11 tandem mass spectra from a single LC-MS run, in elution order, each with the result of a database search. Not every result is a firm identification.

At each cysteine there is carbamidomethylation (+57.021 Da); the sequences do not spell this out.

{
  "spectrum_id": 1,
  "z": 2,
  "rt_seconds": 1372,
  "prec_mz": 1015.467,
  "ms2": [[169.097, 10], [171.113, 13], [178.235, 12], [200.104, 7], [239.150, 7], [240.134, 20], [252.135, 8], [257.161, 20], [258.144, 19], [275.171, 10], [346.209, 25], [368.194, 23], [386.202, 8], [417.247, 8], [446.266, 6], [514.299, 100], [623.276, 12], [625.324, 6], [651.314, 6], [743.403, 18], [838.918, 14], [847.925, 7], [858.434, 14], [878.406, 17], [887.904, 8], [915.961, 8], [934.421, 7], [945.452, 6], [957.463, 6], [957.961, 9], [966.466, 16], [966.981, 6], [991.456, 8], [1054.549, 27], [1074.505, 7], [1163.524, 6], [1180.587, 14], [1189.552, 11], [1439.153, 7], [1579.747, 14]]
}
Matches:
- TPGPPSSQGS(+79.97)PVDTQPAAQK, 95%
Mods: phosphorylation on S10
Calculated mass: 2028.9154 Da
Intensity explained: 77%
Peak labels: [(169.10, "PA internal"), (171.11, "a2"), (200.10, "AQ internal"), (240.13, "PAA internal"), (252.14, "PGP internal"), (257.16, "y2-H2O"), (258.14, "y2-NH3"), (275.17, "y2"), (346.21, "y3"), (368.19, "QPAA internal"), (417.25, "y4"), (514.30, "y5"), (625.32, "y6-NH3"), (743.40, "y7"), (838.92, "y17-H3PO4^2+"), (858.43, "y8"), (878.41, "b10-H3PO4"), (887.90, "y17^2+"), (915.96, "y19-H3PO4^2+"), (966.47, "p-H3PO4^2+"), (1054.55, "y10"), (1074.51, "b12-H3PO4"), (1180.59, "y12-H3PO4"), (1189.55, "b13-H3PO4")]

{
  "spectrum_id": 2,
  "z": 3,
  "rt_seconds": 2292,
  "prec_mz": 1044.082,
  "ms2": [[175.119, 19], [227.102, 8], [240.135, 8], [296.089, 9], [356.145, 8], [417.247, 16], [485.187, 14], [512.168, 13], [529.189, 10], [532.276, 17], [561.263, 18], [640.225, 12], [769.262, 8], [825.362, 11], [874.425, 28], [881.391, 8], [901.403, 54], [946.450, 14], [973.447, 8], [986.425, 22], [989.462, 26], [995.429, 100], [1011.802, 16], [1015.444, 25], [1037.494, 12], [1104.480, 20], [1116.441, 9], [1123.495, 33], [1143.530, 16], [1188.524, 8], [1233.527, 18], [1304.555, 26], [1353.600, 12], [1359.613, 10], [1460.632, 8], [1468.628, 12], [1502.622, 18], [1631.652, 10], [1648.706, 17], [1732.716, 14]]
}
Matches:
- ESES(+79.97)DQEPEEEIGMTSEKNPQDEQER, 45%
- ES(+79.97)ESDQEPEEEIGMTSEKNPQDEQER, 45%
The fragments leave the site open.
Peak labels, taking the likeliest candidate: [(175.12, "y1"), (356.15, "EPE internal"), (485.19, "EPEE internal"), (561.26, "y4"), (901.40, "y7"), (1015.44, "y8"), (1123.50, "y19^2+"), (1143.53, "y9"), (1359.61, "y11")]

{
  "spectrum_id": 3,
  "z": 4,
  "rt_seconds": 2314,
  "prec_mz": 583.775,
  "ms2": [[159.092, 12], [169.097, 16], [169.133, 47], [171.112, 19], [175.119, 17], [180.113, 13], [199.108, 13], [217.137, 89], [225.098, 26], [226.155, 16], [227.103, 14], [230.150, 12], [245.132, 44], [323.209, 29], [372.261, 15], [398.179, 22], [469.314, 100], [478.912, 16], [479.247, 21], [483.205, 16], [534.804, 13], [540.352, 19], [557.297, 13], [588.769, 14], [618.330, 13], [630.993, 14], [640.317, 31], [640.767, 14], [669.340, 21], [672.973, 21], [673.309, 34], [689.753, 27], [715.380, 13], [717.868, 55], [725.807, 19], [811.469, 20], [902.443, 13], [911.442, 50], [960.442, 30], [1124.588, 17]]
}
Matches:
- IMAPPERDMS(+79.97)PSEGDVAPPKK, 85%
Mods: phosphorylation on S10
Calculated mass: 2331.0640 Da
Intensity explained: 54%
Peak labels: [(169.10, "AP internal"), (171.11, "VA internal"), (199.11, "PE-CO internal"), (217.14, "a2"), (226.16, "PK internal"), (227.10, "PE internal"), (245.13, "b2"), (323.21, "PPK internal"), (372.26, "y3"), (469.31, "y4"), (540.35, "y5"), (672.97, "y18^3+"), (673.31, "y18^3+ M+1"), (811.47, "y8"), (911.44, "y17-H3PO4^2+"), (960.44, "y17^2+"), (1124.59, "y11")]

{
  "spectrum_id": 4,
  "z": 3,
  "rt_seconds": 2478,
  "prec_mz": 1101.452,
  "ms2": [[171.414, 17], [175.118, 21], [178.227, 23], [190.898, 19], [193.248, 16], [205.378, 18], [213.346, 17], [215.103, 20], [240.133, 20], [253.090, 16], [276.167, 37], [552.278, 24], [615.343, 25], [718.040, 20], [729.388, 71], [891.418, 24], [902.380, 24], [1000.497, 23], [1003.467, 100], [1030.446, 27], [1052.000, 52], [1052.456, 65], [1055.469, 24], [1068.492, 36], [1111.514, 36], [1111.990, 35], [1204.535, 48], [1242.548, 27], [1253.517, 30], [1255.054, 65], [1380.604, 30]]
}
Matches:
- VDNS(+79.97)SLTGESEPQTRS(+79.97)PDCTHDNPLETR, 45%
- VDNSS(+79.97)LTGESEPQTRS(+79.97)PDCTHDNPLETR, 35%
- VDNS(+79.97)SLTGESEPQT(+79.97)RSPDCTHDNPLETR, 5%
The fragments leave the site open.
Peak labels, taking the likeliest candidate: [(175.12, "y1"), (215.10, "b2"), (253.09, "HD internal"), (276.17, "y2"), (615.34, "y5"), (729.39, "y6"), (1003.47, "y17-H3PO4^2+"), (1052.46, "y17^2+"), (1111.51, "y19-H3PO4^2+"), (1204.54, "y21-H3PO4^2+"), (1242.55, "y10"), (1253.52, "y21^2+"), (1255.05, "y22-H3PO4^2+")]

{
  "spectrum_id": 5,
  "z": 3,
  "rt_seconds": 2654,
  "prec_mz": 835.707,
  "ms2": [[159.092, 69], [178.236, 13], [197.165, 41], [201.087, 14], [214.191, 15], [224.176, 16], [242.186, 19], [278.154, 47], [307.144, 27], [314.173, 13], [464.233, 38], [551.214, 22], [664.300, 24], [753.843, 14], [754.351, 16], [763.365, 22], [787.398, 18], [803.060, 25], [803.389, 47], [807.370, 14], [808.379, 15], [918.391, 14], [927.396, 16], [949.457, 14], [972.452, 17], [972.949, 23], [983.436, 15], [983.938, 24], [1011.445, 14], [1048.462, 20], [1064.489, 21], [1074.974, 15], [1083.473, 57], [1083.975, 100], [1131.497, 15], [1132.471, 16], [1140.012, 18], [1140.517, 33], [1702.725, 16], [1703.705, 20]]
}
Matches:
- KIAELEEERSQGSTS(+79.97)NSDWMK, 25%
- KIAELEEERSQGS(+79.97)TSNSDWMK, 20%
- KIAELEEERSQGST(+79.97)SNSDWMK, 15%
- KIAELEEERS(+79.97)QGSTSNSDWMK, 15%
The fragments leave the site open.
Peak labels, taking the likeliest candidate: [(159.09, "imm. W"), (214.19, "a2"), (224.18, "b2-H2O"), (242.19, "b2"), (278.15, "y2"), (314.17, "IAE internal"), (464.23, "y3"), (803.06, "p-H3PO4^3+"), (803.39, "p-H3PO4^3+ M+1"), (972.45, "b18-H3PO4^2+"), (972.95, "b18-H3PO4^2+ M+1"), (983.44, "y17-H3PO4^2+"), (983.94, "y17-H3PO4^2+ M+1"), (1083.47, "y19-H3PO4^2+"), (1083.98, "y19-H3PO4^2+ M+1"), (1132.47, "y19^2+"), (1140.01, "y20-H3PO4^2+"), (1140.52, "y20-H3PO4^2+ M+1")]

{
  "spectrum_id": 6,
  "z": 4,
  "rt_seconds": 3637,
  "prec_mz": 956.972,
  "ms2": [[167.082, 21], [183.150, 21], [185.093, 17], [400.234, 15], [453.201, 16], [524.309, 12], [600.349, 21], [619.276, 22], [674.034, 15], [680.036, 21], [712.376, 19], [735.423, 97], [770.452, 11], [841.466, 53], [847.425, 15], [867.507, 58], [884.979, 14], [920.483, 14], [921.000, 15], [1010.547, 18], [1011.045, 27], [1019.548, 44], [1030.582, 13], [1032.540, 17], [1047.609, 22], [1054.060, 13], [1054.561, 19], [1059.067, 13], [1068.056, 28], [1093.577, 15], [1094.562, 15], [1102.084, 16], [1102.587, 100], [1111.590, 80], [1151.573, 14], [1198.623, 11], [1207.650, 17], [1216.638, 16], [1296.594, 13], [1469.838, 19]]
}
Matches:
- IAKTPS(+79.97)PPEEPSPLPSPTAS(+79.97)PNHTLAPASPAPVRPR, 15%
- IAKTPS(+79.97)PPEEPSPLPS(+79.97)PTASPNHTLAPASPAPVRPR, 10%
- IAKT(+79.97)PSPPEEPSPLPSPTAS(+79.97)PNHTLAPASPAPVRPR, 10%
- IAKT(+79.97)PSPPEEPSPLPS(+79.97)PTASPNHTLAPASPAPVRPR, 10%
The fragments leave the site open.
Peak labels, taking the likeliest candidate: [(453.20, "PPEE internal"), (524.31, "y10^2+"), (735.42, "y14^2+"), (1030.58, "y10-NH3"), (1032.54, "b10-H3PO4"), (1047.61, "y10"), (1102.08, "y22-H3PO4^2+"), (1198.62, "y23-H2O^2+"), (1216.64, "b12-H3PO4"), (1296.59, "b12-H2O"), (1469.84, "y14")]

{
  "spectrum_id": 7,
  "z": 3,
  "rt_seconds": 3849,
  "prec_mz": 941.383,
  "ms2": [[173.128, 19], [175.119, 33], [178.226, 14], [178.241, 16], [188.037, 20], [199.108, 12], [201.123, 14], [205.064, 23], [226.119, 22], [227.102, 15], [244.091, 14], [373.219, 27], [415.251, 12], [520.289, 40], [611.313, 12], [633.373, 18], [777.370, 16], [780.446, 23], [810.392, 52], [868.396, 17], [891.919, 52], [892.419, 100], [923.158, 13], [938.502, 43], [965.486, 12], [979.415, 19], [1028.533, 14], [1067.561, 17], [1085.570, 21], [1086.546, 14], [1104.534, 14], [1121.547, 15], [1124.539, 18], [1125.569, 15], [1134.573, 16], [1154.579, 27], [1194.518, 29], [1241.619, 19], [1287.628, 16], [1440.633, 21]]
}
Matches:
- QGS(+79.97)RESTDGS(+79.97)TNSNSSEGTFIFPTR, 10%
- QGSRES(+79.97)TDGS(+79.97)TNSNSSEGTFIFPTR, 10%
- QGS(+79.97)RESTDGSTNS(+79.97)NSSEGTFIFPTR, 10%
- QGSRES(+79.97)TDGSTNS(+79.97)NSSEGTFIFPTR, 10%
The fragments leave the site open.
Peak labels, taking the likeliest candidate: [(175.12, "y1"), (373.22, "y3"), (520.29, "y4"), (633.37, "y5"), (780.45, "y6"), (892.42, "y17-H3PO4^2+"), (938.50, "y8"), (1067.56, "y9"), (1154.58, "y10"), (1241.62, "y11")]

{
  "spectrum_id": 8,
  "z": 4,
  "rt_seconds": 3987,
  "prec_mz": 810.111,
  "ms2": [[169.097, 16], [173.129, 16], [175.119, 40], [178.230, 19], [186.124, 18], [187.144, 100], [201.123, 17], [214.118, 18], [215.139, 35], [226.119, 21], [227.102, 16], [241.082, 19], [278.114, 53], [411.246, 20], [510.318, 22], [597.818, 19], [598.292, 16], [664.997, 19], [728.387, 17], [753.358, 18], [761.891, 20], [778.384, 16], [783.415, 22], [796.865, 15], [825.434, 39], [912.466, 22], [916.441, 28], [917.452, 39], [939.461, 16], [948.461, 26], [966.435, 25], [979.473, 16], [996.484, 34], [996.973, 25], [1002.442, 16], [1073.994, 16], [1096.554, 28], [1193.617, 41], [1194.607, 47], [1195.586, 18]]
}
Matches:
- TLYNVEEEDNTPSTHFS(+79.97)PPSSPSMVVHR, 60%
- TLYNVEEEDNTPS(+79.97)THFSPPSSPSMVVHR, 15%
- TLYNVEEEDNT(+79.97)PSTHFSPPSSPSMVVHR, 5%
- TLYNVEEEDNTPST(+79.97)HFSPPSSPSMVVHR, 5%
The fragments leave the site open.
Peak labels, taking the likeliest candidate: [(175.12, "y1"), (187.14, "a2"), (215.14, "b2"), (411.25, "y3"), (510.32, "y4"), (728.39, "y6"), (825.43, "y7"), (912.47, "y8"), (916.44, "y17-H3PO4^2+"), (1096.55, "y10"), (1193.62, "y11")]

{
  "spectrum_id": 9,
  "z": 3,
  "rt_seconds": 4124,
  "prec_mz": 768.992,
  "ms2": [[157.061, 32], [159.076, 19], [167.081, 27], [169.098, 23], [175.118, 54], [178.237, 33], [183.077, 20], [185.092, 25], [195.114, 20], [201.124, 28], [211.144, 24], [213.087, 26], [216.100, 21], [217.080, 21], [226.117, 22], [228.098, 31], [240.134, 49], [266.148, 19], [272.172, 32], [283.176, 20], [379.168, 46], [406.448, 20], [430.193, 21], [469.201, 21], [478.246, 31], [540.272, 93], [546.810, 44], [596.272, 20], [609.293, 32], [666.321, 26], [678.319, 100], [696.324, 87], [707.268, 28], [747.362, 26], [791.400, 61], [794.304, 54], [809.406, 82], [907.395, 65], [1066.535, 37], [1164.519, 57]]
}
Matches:
- SS(+79.97)AGSLESNVEGSIISS(+79.97)PHMR, 35%
- SSAGSLES(+79.97)NVEGSIISS(+79.97)PHMR, 25%
- SSAGS(+79.97)LESNVEGSIISS(+79.97)PHMR, 15%
- S(+79.97)SAGSLESNVEGSIISS(+79.97)PHMR, 10%
The fragments leave the site open.
Peak labels, taking the likeliest candidate: [(157.06, "b2-H3PO4"), (175.12, "y1"), (201.12, "SL internal"), (216.10, "AGS internal"), (217.08, "ES internal"), (228.10, "b3-H3PO4"), (430.19, "ESNV internal"), (540.27, "y4"), (609.29, "y5-H3PO4"), (696.32, "y6-H3PO4"), (707.27, "y5"), (794.30, "y6"), (809.41, "y7-H3PO4"), (907.40, "y7"), (1066.54, "y10-H3PO4"), (1164.52, "y10")]

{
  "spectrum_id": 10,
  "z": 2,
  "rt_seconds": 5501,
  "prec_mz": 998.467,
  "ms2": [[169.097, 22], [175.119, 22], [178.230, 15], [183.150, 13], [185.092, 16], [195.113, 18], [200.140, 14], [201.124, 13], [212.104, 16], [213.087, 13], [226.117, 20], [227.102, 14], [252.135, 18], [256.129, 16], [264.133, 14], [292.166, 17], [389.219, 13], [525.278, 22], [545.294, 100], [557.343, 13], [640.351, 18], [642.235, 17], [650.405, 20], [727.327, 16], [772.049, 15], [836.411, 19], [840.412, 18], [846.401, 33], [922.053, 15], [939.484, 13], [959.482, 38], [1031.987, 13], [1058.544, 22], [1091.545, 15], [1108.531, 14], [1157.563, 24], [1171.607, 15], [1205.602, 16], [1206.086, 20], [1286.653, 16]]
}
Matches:
- ISVGS(+79.97)DADLVIWDPDSVK, 85%
Mods: phosphorylation on S5
Calculated mass: 1994.9238 Da
Intensity explained: 34%
Peak labels: [(201.12, "b2"), (545.29, "y5"), (727.33, "b8-H3PO4"), (840.41, "b9-H3PO4"), (846.40, "y7"), (939.48, "b10-H3PO4"), (959.48, "y8"), (1058.54, "y9"), (1286.65, "y11")]

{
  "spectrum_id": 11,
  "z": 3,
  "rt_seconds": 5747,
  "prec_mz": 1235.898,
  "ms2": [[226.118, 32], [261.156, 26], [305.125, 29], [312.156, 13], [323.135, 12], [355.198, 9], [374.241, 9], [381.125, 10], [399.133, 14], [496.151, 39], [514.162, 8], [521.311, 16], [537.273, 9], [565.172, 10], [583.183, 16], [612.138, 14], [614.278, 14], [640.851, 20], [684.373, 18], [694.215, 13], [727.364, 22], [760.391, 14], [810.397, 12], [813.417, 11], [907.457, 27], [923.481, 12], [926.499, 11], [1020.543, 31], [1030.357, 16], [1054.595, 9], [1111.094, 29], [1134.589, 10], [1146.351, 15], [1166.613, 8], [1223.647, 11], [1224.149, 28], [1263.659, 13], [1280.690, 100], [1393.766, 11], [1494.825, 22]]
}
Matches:
- (-17.03)-QSS(+79.97)MDSEGNFNPQPVDTSNITIPEKLEYFINK, 45%
- (-17.03)-QS(+79.97)SMDSEGNFNPQPVDTSNITIPEKLEYFINK, 40%
The fragments leave the site open.
Peak labels, taking the likeliest candidate: [(226.12, "PQ internal"), (261.16, "y2"), (312.16, "PVD internal"), (355.20, "PEK internal"), (374.24, "y3"), (399.13, "b4-H3PO4"), (514.16, "b5-H3PO4"), (521.31, "y4"), (612.14, "b5"), (614.28, "PVDTSN internal"), (640.85, "y10^2+"), (684.37, "y5"), (760.39, "PEKLEY internal"), (813.42, "y6"), (926.50, "y7"), (1054.60, "y8"), (1111.09, "y19^2+"), (1146.35, "b10"), (1166.61, "y9-NH3"), (1223.65, "y21^2+"), (1224.15, "y21^2+ M+1"), (1263.66, "y10-NH3"), (1280.69, "y10"), (1393.77, "y11"), (1494.83, "y12")]

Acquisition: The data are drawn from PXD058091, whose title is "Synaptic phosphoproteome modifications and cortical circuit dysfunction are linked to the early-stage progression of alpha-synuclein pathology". Taxonomy: Mus musculus. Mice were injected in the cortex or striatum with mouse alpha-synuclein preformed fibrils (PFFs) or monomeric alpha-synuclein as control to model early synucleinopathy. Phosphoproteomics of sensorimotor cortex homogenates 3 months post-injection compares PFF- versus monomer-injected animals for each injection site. Sample conditions: strain: C57; material: sensorimotor cortex homogenate; treatment: monomeric alpha-synuclein (control); time: 3 months post-injection; extract: phosphopeptide enrichment (PolyMAC). Digested with trypsin. Mass spectrometer: Orbitrap Fusion Lumos. Fragmentation method: HCD.